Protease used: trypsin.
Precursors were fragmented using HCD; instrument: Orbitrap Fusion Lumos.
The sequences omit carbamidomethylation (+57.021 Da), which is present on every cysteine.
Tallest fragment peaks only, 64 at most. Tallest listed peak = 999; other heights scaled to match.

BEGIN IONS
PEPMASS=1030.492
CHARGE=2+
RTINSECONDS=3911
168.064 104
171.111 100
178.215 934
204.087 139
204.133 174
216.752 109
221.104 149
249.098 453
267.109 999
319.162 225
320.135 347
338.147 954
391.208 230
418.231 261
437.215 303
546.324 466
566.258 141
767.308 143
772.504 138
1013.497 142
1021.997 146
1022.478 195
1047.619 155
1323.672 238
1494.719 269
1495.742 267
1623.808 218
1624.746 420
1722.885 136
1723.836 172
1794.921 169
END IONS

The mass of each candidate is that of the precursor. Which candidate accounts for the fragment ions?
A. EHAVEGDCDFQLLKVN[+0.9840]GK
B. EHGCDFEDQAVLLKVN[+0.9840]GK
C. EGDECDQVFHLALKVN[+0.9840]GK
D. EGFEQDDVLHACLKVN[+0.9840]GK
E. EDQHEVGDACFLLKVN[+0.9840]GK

Option A. b and y ions that find a matching peak: 11 for A, 6 for B, 4 for C, 4 for D and 5 for E.

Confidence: 0.98
Assignments: 204.133 y2, 249.098 b2-18, 267.109 b2, 319.162 y3, 320.135 b3-18, 338.147 b3, 418.231 y4, 437.215 b4, 546.324 y5, 566.258 b5, 772.504 y7, 1047.619 y9, 1494.719 y13, 1624.746 b14-18, 1723.836 b15-18